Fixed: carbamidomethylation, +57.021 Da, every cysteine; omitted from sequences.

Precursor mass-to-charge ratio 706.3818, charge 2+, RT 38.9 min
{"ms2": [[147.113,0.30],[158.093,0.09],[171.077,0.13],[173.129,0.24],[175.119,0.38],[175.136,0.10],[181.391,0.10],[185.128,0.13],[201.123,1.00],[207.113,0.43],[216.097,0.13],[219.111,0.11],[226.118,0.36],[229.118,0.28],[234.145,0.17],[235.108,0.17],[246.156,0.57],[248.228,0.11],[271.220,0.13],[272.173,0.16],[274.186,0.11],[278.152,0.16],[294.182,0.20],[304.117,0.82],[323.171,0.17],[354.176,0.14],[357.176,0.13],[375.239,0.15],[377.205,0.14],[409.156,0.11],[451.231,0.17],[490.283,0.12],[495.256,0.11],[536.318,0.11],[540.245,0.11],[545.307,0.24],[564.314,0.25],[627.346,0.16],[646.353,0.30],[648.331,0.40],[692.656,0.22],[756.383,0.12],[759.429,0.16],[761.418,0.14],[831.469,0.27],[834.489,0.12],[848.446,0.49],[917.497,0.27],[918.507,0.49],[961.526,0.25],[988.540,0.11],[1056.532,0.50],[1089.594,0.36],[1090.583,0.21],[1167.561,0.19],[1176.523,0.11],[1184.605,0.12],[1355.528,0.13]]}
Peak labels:
175.119 y1 +R
246.156 y2 +A
648.331 y6
761.418 y7 +I
848.446 y8 +S
961.526 y9 +I
1089.594 y10 +Q
323.171 b3 +PPQ
451.231 b4 +Q
564.314 b5 +I
158.093 y1-NH3
536.318 a5
354.176 int PQQ
Candidate: PPQQISISSVEAR, probability 99%
Modifications: none; Monoisotopic mass: 1410.7467 Da; Explained intensity: 26%; Cleavages seen: 7 of 12; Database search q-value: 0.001; From protein: Laminin subunit alpha-2 (LAMA2, F1MMT2); Neutral mass: 1410.749 Da; Termini: one end was not made by the enzyme; Stretches of unproven order: P1-Q3, S8-E11

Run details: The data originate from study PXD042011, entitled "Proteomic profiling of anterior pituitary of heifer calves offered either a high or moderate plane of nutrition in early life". Sample: Bos taurus. Protease: trypsin. Mass spectrometer Q Exactive HF, fragmentation HCD.